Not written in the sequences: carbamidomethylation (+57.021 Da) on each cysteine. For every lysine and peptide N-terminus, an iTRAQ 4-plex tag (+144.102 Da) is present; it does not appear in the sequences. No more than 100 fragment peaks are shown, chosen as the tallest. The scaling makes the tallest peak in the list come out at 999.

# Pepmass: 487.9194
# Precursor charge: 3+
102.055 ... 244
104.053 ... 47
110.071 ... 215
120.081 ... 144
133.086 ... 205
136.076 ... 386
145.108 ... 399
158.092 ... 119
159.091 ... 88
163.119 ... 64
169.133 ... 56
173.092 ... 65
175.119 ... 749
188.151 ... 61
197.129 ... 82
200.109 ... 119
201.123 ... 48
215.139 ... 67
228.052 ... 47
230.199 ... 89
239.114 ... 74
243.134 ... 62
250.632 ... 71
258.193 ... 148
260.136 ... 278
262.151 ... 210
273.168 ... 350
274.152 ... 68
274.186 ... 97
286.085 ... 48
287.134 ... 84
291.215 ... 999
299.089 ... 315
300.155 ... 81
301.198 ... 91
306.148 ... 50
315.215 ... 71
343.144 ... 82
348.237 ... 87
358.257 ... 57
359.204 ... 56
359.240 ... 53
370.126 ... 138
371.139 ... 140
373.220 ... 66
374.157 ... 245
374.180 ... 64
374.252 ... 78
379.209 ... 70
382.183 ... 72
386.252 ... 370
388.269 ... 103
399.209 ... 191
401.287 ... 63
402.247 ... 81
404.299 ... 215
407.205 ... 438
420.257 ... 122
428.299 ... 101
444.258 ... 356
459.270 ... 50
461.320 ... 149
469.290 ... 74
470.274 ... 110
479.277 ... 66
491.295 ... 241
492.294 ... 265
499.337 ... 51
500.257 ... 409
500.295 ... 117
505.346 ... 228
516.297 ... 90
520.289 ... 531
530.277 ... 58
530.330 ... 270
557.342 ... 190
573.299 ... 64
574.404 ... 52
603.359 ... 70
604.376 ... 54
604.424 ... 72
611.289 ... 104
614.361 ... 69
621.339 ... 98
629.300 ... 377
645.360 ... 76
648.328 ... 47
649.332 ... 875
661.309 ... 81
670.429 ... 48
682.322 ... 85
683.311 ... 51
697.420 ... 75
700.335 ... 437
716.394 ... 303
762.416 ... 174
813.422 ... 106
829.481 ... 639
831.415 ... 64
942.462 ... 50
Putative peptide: DFLELAETHSR, probability 0.99
Modifications: only the fixed ones | Explained intensity: 42% | Species: Mus musculus | Neutral mass: 1460.736 Da | Residues the ladder does not order: none
Peak assignments: 175.119 y1; 262.151 y2; 399.209 y3; 200.109 y3²⁺; 500.257 y4; 250.632 y4²⁺; 629.300 y5; 700.335 y6; 813.422 y7; 942.462 y8; 260.136 b1; 407.205 b2; 520.289 b3; 649.332 b4; 762.416 b5; 158.092 y1-NH3; 382.183 y3-NH3; 611.289 y5-H2O; 306.148 y5-H2O²⁺; 682.322 y6-H2O; 683.311 y6-NH3; 379.209 a2; 492.294 a3; 621.339 a4; 102.055 imm E; 110.071 imm H; 120.081 imm F; 145.108 cleaved tag

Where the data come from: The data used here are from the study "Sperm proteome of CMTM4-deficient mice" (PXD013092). This one is from Mus musculus. The sample: material: sperm; itraq mix: Cmtm4 knockout and wild type. Proteolytic enzyme: trypsin. The experiment used Q Exactive as its mass spectrometer.